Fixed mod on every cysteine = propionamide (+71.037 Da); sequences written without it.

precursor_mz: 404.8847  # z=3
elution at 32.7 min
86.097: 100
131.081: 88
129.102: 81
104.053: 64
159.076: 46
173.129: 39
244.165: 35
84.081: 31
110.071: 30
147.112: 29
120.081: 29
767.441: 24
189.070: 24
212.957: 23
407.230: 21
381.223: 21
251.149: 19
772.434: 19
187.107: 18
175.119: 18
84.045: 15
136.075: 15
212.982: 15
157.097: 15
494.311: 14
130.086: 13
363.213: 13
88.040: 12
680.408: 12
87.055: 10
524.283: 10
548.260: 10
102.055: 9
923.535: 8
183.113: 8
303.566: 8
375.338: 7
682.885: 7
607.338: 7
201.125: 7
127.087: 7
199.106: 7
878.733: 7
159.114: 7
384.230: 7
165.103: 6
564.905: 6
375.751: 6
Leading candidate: SAMGVSSVIHPK
How sure: almost certain
Modified residues: none; Theoretical neutral mass: 1211.6332 Da; Mass error: -0.8 ppm; Bond coverage: 8 of 11; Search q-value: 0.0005; Source protein: Oxygen-dependent coproporphyrinogen-III oxidase, mitochondrial (CPOX, E1BKY9); Position in protein: 234-245; Cleavage: one end was not made by the enzyme
Identified fragments: y1+ = 147.112, y2+ = 244.165, y3+ = 381.223, y4+ = 494.311, y6+ = 680.408, y7+ = 767.441, y7++ = 384.230, y9+ = 923.535, b2+ = 159.076, y1-H2O+ = 129.102, y1-NH3+ = 130.086, y3-H2O+ = 363.213, a2+ = 131.081, internal GV = 157.097, internal VS-CO = 159.114, internal VS = 187.107, internal MG = 189.070, internal IH = 251.149, immonium K-NH3 = 84.081, immonium L/I = 86.097, immonium M = 104.053, immonium H = 110.071

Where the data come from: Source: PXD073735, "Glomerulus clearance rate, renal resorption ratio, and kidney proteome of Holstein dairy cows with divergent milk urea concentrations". The sample analysed here came from Bos taurus. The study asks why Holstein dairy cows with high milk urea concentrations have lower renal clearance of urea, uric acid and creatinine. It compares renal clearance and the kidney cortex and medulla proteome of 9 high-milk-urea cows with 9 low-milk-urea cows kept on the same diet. The sample: strain: German Holstein; material: kidney cortex and medulla; medium: total mixed ration, 15% crude protein. The proteins underwent trypsin digestion. Instrument: Q Exactive HF.